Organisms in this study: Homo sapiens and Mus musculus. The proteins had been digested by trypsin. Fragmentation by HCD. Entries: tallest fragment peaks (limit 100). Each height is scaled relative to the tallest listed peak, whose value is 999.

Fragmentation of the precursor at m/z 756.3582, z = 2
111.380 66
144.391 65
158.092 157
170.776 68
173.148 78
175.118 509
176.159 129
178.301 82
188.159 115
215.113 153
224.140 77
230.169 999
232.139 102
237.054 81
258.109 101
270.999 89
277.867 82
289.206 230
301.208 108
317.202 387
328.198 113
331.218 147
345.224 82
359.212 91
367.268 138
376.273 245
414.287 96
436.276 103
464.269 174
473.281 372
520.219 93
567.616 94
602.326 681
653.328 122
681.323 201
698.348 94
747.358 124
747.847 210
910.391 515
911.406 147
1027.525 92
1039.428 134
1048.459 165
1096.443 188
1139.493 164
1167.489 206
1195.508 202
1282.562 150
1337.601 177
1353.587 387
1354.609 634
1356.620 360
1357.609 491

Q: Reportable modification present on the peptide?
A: Yes, specifically a TMT 6/10/11-plex tag on the N-terminus and carbamidomethylation on C4.

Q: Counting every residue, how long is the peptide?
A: Number of residues: 12.

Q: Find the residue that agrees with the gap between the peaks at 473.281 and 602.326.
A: Gap of 129.045 observed, consistent with residue mass 129.043 for glutamate (E).

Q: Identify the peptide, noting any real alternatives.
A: (+229.16)-SFGC(+57.02)NDEGALGR
ID confidence: 0.99

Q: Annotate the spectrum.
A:
158.092 → y(1)-NH3
175.118 → y(1)
215.113 → y(2)-NH3
230.169 → intact tag
232.139 → y(2)
258.109 → EGA internal
289.206 → a(1)
317.202 → b(1)
328.198 → y(3)-NH3
345.224 → y(3)
436.276 → a(2)
464.269 → b(2)
473.281 → y(5)
602.326 → y(6)
653.328 → a(4)
681.323 → b(4)
747.358 → parent-H2O++
747.847 → parent-NH3++
910.391 → b(6)
1039.428 → b(7)
1048.459 → y(10)
1096.443 → b(8)
1139.493 → a(9)
1167.489 → b(9)
1195.508 → y(11)
1337.601 → b(11)

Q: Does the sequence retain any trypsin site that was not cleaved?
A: None were missed.

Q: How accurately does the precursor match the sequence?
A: -1.2 ppm, based on a calculated m/z of 756.3591.

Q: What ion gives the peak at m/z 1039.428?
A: The identity of the m/z 1039.428 peak is b(7): the first 7 residues (SFGCNDE), charge 1+.

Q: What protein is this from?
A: Regulator of chromosome condensation (RCC1, P18754, Homo sapiens), residues 90 to 101; the same sequence is also encoded elsewhere (other genes: 1).